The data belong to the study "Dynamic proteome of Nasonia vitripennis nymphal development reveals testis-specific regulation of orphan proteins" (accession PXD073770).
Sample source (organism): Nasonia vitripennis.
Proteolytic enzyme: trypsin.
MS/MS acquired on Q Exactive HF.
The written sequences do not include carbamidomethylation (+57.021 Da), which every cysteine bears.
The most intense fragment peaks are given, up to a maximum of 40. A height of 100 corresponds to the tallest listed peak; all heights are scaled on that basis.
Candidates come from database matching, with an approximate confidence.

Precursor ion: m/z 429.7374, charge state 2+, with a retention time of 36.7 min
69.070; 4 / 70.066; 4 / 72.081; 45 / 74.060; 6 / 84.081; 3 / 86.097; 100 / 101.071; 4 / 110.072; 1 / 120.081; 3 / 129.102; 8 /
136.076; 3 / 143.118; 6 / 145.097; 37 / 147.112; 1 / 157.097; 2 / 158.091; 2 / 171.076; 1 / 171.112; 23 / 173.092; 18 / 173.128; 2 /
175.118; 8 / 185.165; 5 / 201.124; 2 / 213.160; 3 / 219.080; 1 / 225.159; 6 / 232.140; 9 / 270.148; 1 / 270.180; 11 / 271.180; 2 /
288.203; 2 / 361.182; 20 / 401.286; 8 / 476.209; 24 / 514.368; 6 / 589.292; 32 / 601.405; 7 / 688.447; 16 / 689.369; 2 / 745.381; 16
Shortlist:
#1 IGVLDEGR (0.99)
Mods: none
Monoisotopic mass: 857.4607 Da
Mass error: -0.5 ppm
Explained intensity: 69%
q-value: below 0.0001
Source protein: Small ribosomal subunit protein uS4 (100115465, A0A7M7G9P8)
Taxon: Nasonia vitripennis
Residues the ladder does not order: none
Annotation: imm V 72.081, imm L/I 86.097, internal GV-CO 129.102, a2 143.118, internal GV 157.097, y1-NH3 158.091, b2 171.112, y1 175.118, internal VL-CO 185.165, internal VL 213.160, y2 232.140, b3 270.180, y3 361.182, y4 476.209, y5 589.292, y7 745.381